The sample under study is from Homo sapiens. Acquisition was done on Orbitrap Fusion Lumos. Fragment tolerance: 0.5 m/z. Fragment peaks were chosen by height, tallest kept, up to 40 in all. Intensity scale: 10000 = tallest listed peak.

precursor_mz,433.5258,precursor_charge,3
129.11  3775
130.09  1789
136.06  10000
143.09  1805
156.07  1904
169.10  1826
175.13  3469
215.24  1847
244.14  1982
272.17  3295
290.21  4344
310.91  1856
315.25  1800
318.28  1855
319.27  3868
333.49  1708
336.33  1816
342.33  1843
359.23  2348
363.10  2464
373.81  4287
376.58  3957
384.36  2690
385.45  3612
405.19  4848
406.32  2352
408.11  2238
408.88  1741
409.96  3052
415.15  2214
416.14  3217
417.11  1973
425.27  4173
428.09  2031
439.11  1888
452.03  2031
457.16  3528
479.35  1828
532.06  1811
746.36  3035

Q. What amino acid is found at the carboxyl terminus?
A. Arginine, symbol R.

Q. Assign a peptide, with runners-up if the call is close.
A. DQKLS(+79.97)ELDDR (very high)

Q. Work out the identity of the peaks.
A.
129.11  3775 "?"
130.09  1789 "?"
136.06  10000 "?"
143.09  1805 "?"
156.07  1904 "?"
169.10  1826 "?"
175.13  3469 "y1"
215.24  1847 "?"
244.14  1982 "b2"
272.17  3295 "?"
290.21  4344 "y2"
310.91  1856 "?"
315.25  1800 "?"
318.28  1855 "?"
319.27  3868 "?"
333.49  1708 "?"
336.33  1816 "?"
342.33  1843 "b6-98^2"
359.23  2348 "?"
363.10  2464 "?"
373.81  4287 "?"
376.58  3957 "?"
384.36  2690 "?"
385.45  3612 "?"
405.19  4848 "y3"
406.32  2352 "?"
408.11  2238 "y6^2"
408.88  1741 "?"
409.96  3052 "?"
415.15  2214 "?"
416.14  3217 "?"
417.11  1973 "?"
425.27  4173 "?"
428.09  2031 "?"
439.11  1888 "?"
452.03  2031 "?"
457.16  3528 "?"
479.35  1828 "y8-98^2"
532.06  1811 "?"
746.36  3035 "?"

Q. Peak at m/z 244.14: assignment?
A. Ion b2 is the peak at m/z 244.14: the first 2 residues (DQ), charge 1+.

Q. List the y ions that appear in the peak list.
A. y1, y2, y3 and y6.

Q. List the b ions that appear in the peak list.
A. b2.

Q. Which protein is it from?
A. Vesicle-associated membrane protein 1 (VAMP1, P23763), residues 59 to 68 (shared; other genes: 2).